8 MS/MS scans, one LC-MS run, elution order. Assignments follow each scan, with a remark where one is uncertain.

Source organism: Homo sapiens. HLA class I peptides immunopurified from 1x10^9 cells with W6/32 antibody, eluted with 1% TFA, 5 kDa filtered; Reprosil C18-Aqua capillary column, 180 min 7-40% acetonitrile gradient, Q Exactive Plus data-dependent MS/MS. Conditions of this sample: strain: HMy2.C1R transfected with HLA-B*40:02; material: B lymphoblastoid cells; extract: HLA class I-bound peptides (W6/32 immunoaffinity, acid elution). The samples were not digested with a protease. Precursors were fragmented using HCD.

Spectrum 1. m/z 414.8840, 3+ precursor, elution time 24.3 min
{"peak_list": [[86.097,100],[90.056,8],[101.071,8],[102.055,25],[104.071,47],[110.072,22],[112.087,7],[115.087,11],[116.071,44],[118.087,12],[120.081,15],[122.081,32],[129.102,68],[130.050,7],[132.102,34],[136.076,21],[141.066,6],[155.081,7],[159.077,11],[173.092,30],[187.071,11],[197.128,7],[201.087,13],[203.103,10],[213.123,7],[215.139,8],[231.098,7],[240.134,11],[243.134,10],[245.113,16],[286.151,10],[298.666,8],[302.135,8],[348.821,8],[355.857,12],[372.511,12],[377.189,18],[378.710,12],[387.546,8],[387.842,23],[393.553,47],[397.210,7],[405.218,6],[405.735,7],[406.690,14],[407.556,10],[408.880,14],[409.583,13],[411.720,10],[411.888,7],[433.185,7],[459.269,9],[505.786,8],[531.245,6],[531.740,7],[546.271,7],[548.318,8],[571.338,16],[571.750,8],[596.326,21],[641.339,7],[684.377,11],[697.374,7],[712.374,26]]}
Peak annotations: imm. L/I = 86.10; imm. E = 102.06; imm. H = 110.07; imm. R-NH3 = 112.09; y1+ = 132.10; b2+ = 286.15; y5++ = 298.67; precursor-CH4SO+++ = 393.55; y7++ = 405.74; precursor-H2O+++ = 408.88; b3+ = 433.19; y4+ = 459.27; b4+ = 546.27; y5+ = 596.33; y6+ = 697.37
Interpretation: REM(+15.99)LTHRNGL (prob. 0.99)
Monoisotopic mass: 1241.6299 Da | Backbone bonds with an ion: 6 of 9

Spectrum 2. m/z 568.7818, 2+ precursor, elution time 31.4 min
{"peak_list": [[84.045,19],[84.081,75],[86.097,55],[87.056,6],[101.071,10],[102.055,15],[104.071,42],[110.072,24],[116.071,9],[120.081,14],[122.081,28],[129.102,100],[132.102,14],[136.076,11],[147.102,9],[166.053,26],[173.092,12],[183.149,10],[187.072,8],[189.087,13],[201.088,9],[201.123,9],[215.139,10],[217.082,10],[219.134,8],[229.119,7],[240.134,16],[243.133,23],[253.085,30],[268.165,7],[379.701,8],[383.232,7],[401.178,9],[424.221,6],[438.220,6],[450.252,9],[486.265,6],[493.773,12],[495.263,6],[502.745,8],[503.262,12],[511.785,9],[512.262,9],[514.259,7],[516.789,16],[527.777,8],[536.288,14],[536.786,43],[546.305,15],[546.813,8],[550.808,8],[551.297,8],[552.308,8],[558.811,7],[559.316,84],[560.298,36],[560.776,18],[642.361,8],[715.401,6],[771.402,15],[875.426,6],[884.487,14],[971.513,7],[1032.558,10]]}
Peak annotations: imm. E-H2O = 84.05; imm. K-NH3 = 84.08; imm. L/I = 86.10; imm. E = 102.06; y1+ = 166.05; y2-CH4SO+ = 189.09; y2+ = 253.09; b3+ = 401.18; b8++ = 486.27; b4+ = 514.26; precursor-CH4SO++ = 536.79; b5+ = 642.36; b6+ = 771.40; b7+ = 884.49; b8+ = 971.51
Interpretation: REDIKEISM(+15.99) (prob. 0.99)
Monoisotopic mass: 1135.5543 Da | Backbone bonds with an ion: 6 of 8

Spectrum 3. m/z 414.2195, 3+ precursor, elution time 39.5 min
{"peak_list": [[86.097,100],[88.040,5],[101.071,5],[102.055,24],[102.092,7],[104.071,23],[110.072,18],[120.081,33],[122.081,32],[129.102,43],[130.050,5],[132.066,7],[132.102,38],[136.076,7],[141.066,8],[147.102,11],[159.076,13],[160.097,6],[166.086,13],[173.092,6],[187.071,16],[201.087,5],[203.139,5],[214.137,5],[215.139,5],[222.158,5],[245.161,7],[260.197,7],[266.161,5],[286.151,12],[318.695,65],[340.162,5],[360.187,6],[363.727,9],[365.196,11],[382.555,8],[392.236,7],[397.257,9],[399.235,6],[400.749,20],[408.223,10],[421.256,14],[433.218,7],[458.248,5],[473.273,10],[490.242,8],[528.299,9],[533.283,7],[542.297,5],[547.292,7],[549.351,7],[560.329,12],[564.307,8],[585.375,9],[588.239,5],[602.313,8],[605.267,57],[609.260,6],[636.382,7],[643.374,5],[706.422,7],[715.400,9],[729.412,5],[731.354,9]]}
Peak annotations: imm. D = 88.04; imm. E = 102.06; imm. F = 120.08; y1+ = 166.09; b2+ = 286.15; y5++ = 318.70; y3+ = 421.26; b3+ = 433.22; b4+ = 490.24; y4+ = 549.35; b5-NH3+ = 588.24; b5+ = 605.27; y5+ = 636.38
Interpretation: REFGDSKRVF (prob. 0.99)
Monoisotopic mass: 1239.6360 Da | Backbone bonds with an ion: 7 of 9

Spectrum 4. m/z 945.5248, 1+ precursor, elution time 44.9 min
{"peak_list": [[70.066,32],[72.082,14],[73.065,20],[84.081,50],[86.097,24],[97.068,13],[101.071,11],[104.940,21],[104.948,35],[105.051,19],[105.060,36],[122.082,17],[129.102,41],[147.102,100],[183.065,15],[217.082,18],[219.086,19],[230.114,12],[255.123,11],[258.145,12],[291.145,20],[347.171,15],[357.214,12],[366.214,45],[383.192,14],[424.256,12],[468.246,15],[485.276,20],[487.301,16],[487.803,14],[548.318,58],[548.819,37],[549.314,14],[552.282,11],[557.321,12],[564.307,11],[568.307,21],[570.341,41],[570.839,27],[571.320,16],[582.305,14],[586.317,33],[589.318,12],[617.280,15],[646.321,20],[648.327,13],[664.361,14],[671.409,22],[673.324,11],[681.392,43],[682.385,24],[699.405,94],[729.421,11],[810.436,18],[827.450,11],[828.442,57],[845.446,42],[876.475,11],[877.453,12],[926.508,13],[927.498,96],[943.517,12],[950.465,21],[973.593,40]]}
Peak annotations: imm. V = 72.08; imm. K-NH3 = 84.08; imm. L/I = 86.10; imm. Q = 101.07; b2+ = 258.15; b3+ = 357.21; b4-NH3+ = 468.25; b4+ = 485.28; b5-H2O+ = 568.31; b5+ = 586.32; y5+ = 589.32; a6+ = 671.41; b6-H2O+ = 681.39; b6-NH3+ = 682.39; b6+ = 699.41; b7-H2O+ = 810.44; b7+ = 828.44; precursor-H2O+ = 927.50
Interpretation: KEVQTIEV (prob. 0.99)
Monoisotopic mass: 944.5179 Da | Backbone bonds with an ion: 6 of 7

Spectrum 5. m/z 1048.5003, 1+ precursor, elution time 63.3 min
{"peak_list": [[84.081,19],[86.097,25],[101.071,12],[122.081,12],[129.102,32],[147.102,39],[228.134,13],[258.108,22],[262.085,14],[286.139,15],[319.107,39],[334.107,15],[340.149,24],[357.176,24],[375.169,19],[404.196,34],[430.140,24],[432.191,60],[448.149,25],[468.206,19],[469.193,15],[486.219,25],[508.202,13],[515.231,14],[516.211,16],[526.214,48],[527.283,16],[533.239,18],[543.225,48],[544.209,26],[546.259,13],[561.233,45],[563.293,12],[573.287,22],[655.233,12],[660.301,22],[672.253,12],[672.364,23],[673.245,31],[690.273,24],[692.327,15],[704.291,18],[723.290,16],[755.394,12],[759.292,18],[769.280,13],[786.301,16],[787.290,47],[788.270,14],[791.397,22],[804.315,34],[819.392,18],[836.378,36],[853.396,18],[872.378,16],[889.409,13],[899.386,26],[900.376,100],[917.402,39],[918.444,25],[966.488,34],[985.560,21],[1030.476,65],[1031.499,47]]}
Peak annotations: imm. L/I = 86.10; a1+ = 101.07; b2+ = 258.11; int(VEG) = 286.14; int(GM(+15.99)N) = 319.11; int(EGM(+15.99)) = 334.11; b3+ = 357.18; int(M(+15.99)NI) = 375.17; int(GM(+15.99)NI) = 432.19; int(EGM(+15.99)N) = 448.15; b4-H2O+ = 468.21; b4-NH3+ = 469.19; b4+ = 486.22; b5-NH3+ = 526.21; y5-NH3+ = 546.26; b6-NH3+ = 673.25; b6+ = 690.27; y6+ = 692.33; b7-H2O+ = 786.30; b7-NH3+ = 787.29; y7+ = 791.40; b7+ = 804.32; a8+ = 889.41; b8-H2O+ = 899.39; b8-NH3+ = 900.38; b8+ = 917.40; precursor-H2O+ = 1030.48
Interpretation: QEVEGM(+15.99)NIL (prob. 0.99)
Monoisotopic mass: 1047.4907 Da | Backbone bonds with an ion: 6 of 8

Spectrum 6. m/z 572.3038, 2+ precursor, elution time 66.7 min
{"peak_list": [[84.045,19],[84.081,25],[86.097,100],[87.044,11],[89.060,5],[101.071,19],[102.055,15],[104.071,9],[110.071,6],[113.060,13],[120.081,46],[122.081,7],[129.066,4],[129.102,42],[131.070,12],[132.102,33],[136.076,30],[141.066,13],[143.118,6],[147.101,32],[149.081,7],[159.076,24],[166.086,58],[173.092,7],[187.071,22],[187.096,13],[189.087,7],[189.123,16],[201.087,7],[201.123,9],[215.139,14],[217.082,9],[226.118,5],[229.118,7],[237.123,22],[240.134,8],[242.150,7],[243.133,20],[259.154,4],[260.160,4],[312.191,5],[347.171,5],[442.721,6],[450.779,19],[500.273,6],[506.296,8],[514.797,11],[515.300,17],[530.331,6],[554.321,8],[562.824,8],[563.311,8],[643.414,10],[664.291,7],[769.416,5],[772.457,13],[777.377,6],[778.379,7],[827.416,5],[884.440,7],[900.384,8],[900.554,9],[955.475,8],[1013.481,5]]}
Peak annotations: imm. Q-NH3 = 84.05; imm. L/I = 86.10; imm. Q = 101.07; y1+ = 132.10; y2+ = 189.12; b2+ = 215.14; b3+ = 312.19; b9+ = 955.48
Interpretation: TLPQSSVNQGL (prob. 0.80)

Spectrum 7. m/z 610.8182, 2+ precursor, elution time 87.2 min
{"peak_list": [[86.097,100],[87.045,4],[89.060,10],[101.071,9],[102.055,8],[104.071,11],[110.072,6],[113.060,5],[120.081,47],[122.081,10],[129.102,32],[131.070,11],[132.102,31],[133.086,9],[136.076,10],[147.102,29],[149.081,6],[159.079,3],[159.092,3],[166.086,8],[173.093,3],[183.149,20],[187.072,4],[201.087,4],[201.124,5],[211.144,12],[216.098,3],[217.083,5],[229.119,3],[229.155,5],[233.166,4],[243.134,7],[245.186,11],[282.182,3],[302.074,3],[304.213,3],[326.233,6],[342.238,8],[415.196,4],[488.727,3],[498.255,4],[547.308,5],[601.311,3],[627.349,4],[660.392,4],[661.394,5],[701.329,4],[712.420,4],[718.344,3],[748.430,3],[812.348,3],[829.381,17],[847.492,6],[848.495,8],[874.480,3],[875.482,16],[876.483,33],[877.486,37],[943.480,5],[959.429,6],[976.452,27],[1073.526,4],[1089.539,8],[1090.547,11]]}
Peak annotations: imm. L/I = 86.10; imm. Q = 101.07; imm. E = 102.06; imm. F = 120.08; y1+ = 132.10; imm. W = 159.09; y2+ = 245.19; b6++ = 415.20; b7++ = 488.73; b5+ = 701.33; b6-NH3+ = 812.35; b6+ = 829.38; b7-NH3+ = 959.43; b7+ = 976.45; b8+ = 1089.54
Interpretation: KEWQEQFLI (prob. 0.98)
Monoisotopic mass: 1219.6237 Da | Backbone bonds with an ion: 4 of 8

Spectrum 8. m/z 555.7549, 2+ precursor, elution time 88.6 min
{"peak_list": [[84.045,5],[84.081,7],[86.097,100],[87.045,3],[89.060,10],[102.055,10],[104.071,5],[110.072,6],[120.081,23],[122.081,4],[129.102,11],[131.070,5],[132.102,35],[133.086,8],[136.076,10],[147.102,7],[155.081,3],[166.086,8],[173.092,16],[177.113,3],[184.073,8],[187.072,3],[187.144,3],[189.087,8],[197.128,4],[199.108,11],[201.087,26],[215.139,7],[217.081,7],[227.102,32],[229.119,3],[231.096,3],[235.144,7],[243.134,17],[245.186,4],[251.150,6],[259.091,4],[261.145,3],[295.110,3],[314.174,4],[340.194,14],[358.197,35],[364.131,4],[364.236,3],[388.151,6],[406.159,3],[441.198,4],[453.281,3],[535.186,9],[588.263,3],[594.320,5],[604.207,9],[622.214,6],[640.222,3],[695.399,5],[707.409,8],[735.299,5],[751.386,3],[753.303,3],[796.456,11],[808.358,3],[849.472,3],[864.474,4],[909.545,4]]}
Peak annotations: imm. E-H2O = 84.05; imm. L/I = 86.10; a1+ = 102.06; imm. F = 120.08; y1+ = 132.10; int(PE-CO) = 199.11; int(PE) = 227.10; a2+ = 231.10; y2-H2O+ = 243.13; b2+ = 259.09; y2+ = 261.15; int(FM(+15.99)) = 295.11; y3+ = 358.20; b3-H2O+ = 388.15; b3+ = 406.16; b4-H2O+ = 535.19; b5-H2O+ = 622.21; b5+ = 640.22; b6-H2O+ = 735.30; b6+ = 753.30
Interpretation: EEFM(+15.99)SLPEL (prob. 0.99)
Monoisotopic mass: 1109.4951 Da | Backbone bonds with an ion: 6 of 8